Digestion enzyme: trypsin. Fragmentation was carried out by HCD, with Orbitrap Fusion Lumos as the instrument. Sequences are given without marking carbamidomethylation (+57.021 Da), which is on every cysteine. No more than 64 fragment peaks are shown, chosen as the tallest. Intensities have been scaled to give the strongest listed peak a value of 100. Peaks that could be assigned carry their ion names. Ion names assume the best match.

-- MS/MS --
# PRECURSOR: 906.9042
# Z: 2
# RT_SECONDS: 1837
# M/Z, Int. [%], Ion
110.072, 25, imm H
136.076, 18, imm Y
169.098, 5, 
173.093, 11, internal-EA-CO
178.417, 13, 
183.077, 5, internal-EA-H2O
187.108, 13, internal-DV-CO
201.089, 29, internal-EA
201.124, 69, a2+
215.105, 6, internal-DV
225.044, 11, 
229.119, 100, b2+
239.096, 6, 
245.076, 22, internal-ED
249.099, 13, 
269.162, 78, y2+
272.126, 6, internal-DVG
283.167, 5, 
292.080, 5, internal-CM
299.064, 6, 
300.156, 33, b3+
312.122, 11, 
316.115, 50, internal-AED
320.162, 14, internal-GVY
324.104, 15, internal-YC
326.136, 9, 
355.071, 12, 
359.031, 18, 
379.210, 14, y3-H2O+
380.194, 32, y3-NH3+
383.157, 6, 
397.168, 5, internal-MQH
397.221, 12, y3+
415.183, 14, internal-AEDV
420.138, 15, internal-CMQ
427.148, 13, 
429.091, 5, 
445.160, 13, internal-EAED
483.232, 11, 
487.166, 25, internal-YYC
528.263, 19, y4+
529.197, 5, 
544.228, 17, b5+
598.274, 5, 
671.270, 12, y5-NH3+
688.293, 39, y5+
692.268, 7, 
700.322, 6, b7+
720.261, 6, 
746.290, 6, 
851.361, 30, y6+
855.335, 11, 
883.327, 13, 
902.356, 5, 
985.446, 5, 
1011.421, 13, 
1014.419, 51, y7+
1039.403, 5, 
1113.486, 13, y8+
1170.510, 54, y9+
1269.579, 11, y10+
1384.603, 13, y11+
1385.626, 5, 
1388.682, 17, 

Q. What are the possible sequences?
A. VEAEDVGVYYCMQHL
Estimated probability: 0.99

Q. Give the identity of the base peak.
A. m/z 229.119 is labelled b2+, which refers to the first 2 residues (VE), charge 1+.

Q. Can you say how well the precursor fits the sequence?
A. Calculated m/z 906.9002 implies an error of +4.4 ppm.

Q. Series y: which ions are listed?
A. y2, y3, y4, y5, y6, y7, y8, y9, y10 and y11.

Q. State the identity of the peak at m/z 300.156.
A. Identity of m/z 300.156: b3+ - the first 3 residues (VEA), charge 1+.